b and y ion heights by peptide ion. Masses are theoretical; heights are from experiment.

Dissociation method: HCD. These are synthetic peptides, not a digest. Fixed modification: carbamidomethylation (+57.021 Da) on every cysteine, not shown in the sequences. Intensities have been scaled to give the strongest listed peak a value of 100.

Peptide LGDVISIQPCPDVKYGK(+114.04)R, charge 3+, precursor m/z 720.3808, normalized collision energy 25
[831.4250, 100] "y(13)^2"; [667.3377, 71] "y(10)^2"; [887.9670, 57] "y(14)^2"; [385.2082, 30] "b(4)"; [286.1397, 28] "b(3)"; [787.9090, 19] "y(12)^2"; [731.3670, 15] "y(11)^2"; [498.2922, 14] "b(5)";
[1333.6681, 14] "y(10)"; [1023.5255, 8] "y(17)^2"; [1076.5847, 8] "y(8)"; [937.5013, 6] "y(15)^2"; [538.7960, 5] "y(8)^2"; [432.7561, 4] "y(6)^2"; [585.3243, 4] "b(6)"; [864.5050, 4] "y(6)";
[995.0148, 4] "y(16)^2"; [171.1128, 3] "b(2)"; [618.8113, 3] "y(9)^2"; [637.3416, 3] "y(4)"; [826.4669, 3] "b(8)"; [175.1190, 2] "y(1)"; [474.2783, 2] "y(3)"; [765.4366, 2] "y(5)";
[383.2219, 1] "y(5)^2"; [1236.6154, 1] "y(9)"

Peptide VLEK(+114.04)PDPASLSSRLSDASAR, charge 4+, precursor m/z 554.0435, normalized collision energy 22
[625.3284, 100] "y(12)^2"; [667.6714, 52] "y(18)^3"; [473.2513, 47] "y(14)^3"; [525.2703, 44] "y(10)^2"; [709.3734, 31] "y(14)^2"; [213.1598, 23] "b(2)"; [543.9445, 21] "y(16)^3"; [581.8124, 21] "y(11)^2";
[705.3661, 20] "y(19)^3"; [482.7585, 18] "b(8)^2"; [626.3326, 16] "b(11)^2"; [660.8469, 15] "y(13)^2"; [815.4132, 15] "y(16)^2"; [796.4199, 14] "b(6)"; [584.3402, 11] "b(4)"; [526.2745, 9] "b(9)^2";
[398.7136, 8] "b(6)^2"; [624.6572, 8] "y(17)^3"; [481.7543, 6] "y(9)^2"; [582.8166, 5] "b(10)^2"; [342.2024, 4] "b(3)"; [388.2107, 4] "y(11)^3"; [964.5098, 4] "b(8)"; [404.2252, 3] "y(4)";
[417.2213, 3] "y(12)^3"; [447.2400, 3] "b(7)^2"; [656.6726, 2] "b(18)^3"; [766.8868, 2] "y(15)^2"; [1051.5419, 2] "b(9)"; [511.5936, 1] "y(15)^3"; [519.2521, 1] "y(5)"

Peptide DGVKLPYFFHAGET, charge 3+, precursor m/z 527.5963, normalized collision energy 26
[120.0655, 100] "y(1)"; [731.3617, 92] "b(13)^2"; [513.3031, 77] "b(5)"; [773.4192, 42] "b(7)"; [808.3624, 42] "y(7)"; [610.3559, 40] "b(6)"; [305.6816, 39] "b(6)^2"; [661.2940, 38] "y(6)";
[404.6848, 16] "y(7)^2"; [666.8404, 15] "b(12)^2"; [400.2191, 13] "b(4)"; [602.8111, 13] "b(10)^2"; [514.2256, 12] "y(5)"; [638.3297, 10] "b(11)^2"; [272.1241, 8] "b(3)"; [534.7429, 7] "y(9)^2";
[655.3324, 7] "y(11)^2"; [173.0557, 6] "b(2)"; [971.4258, 5] "y(8)"; [704.8666, 4] "y(12)^2"; [920.4876, 4] "b(8)"; [331.1506, 3] "y(6)^2"; [387.2133, 3] "b(7)^2"; [1067.5560, 3] "b(9)";
[377.1667, 2] "y(4)"; [460.7475, 2] "b(8)^2"; [249.1081, 1] "y(2)"; [591.2849, 1] "y(10)^2"; [733.3774, 1] "y(13)^2"

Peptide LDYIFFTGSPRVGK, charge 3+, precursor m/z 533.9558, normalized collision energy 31
[801.4577, 100] "y(8)"; [548.3009, 81] "y(10)^2"; [700.4100, 75] "y(7)"; [948.5261, 56] "y(9)"; [392.1816, 54] "b(3)"; [229.1183, 52] "b(2)"; [1095.5946, 43] "y(10)"; [556.3566, 34] "y(5)";
[474.7667, 31] "y(9)^2"; [686.3746, 30] "y(12)^2"; [604.8430, 26] "y(11)^2"; [743.8881, 26] "y(13)^2"; [401.2325, 24] "y(8)^2"; [643.3886, 14] "y(6)"; [350.7086, 4] "y(7)^2"; [505.2657, 4] "b(4)";
[204.1343, 3] "y(2)"; [322.1979, 3] "y(6)^2"; [147.1128, 2] "y(1)"; [278.6819, 2] "y(5)^2"; [303.2027, 2] "y(3)"; [652.3341, 2] "b(5)"; [799.4025, 2] "b(6)"; [1208.6786, 2] "y(11)"

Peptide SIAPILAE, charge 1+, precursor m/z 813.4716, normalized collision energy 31
[542.3184, 100] "y(5)"; [482.2973, 36] "b(5)"; [369.2133, 34] "b(4)"; [332.1816, 26] "y(3)"; [272.1605, 24] "b(3)"; [201.1234, 18] "b(2)"; [613.3555, 15] "y(6)"; [219.0975, 8] "y(2)"

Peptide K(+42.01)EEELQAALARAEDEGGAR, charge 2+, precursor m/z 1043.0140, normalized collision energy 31
[489.2416, 100] "y(5)"; [1596.7864, 52] "b(14)"; [360.1990, 32] "y(4)"; [893.4399, 27] "y(17)^2"; [764.3973, 26] "y(15)^2"; [175.1190, 22] "y(1)"; [300.1554, 18] "b(2)"; [828.9186, 17] "y(16)^2";
[604.2686, 15] "y(6)"; [429.1980, 13] "b(3)"; [558.2406, 12] "b(4)"; [804.3483, 12] "y(8)"; [1481.7594, 8] "b(13)"; [1725.8290, 8] "b(15)"

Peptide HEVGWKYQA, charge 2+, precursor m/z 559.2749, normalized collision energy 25
[267.1088, 100] "b(2)"; [851.4410, 92] "y(7)"; [514.7510, 47] "b(8)^2"; [980.4836, 35] "y(8)"; [752.3726, 32] "y(6)"; [609.2780, 29] "b(5)"; [366.1772, 27] "b(3)"; [737.3729, 25] "b(6)";
[218.1135, 20] "y(2)"; [900.4363, 18] "b(7)"; [381.1768, 17] "y(3)"; [509.2718, 13] "y(4)"; [423.1987, 7] "b(4)"; [695.3511, 6] "y(5)"; [450.7218, 5] "b(7)^2"; [490.7455, 1] "y(8)^2"